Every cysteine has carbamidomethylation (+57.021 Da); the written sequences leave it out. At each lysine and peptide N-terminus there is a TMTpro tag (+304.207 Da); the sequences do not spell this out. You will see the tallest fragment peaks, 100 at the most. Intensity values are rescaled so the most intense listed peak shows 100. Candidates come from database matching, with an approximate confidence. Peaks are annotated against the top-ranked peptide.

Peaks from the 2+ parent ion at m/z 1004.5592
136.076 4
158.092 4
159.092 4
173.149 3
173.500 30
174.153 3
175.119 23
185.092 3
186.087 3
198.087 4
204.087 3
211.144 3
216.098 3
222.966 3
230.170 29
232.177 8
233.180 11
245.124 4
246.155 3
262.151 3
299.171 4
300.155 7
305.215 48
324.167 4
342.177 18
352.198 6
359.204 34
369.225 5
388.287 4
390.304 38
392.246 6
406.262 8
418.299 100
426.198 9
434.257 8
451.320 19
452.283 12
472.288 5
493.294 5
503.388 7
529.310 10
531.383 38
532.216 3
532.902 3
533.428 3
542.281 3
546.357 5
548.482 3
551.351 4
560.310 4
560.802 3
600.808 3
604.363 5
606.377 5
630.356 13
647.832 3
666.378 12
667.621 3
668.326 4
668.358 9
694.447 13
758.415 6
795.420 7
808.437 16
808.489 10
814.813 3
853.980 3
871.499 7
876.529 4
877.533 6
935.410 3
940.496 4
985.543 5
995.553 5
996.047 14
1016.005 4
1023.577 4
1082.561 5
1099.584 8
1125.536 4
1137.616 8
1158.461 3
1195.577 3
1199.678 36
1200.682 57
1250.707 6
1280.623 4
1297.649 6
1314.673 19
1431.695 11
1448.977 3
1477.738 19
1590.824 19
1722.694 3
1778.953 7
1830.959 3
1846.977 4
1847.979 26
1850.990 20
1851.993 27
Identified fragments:
175.119  y1
262.151  y2
359.204  y3
472.288  y4
529.310  y5
630.356  y6
758.415  y7
871.499  y8
985.543  y9
1099.584  y10
1314.673  y12
1477.738  y13
1590.824  y14
418.299  b1
531.383  b2
694.447  b3
808.489  b4
1023.577  b6
1137.616  b7
1250.707  b8
158.092  y1-NH3
245.124  y2-NH3
342.177  y3-NH3
1082.561  y10-NH3
1297.649  y12-NH3
390.304  a1
503.388  a2
995.553  p-H2O 2+
996.047  p-NH3 2+
185.092  internal PS
198.087  internal NT-H2O
211.144  internal IP
216.098  internal NT
136.076  imm. Y
305.215  whole tag
Assignment: LIYNTNNLQTGIPSR, 0.99
Mass error: -1.8 ppm | Intensity explained: 49% | Bond coverage: 14 of 14 | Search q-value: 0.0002 | Neutral mass: 2007.104 Da | Order not shown by the fragments: none

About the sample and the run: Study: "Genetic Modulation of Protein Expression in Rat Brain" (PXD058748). Sample species: Rattus norvegicus. Recorded for this sample: material: whole brain. Cleavage enzyme: trypsin. Instrument: Orbitrap Fusion, HCD.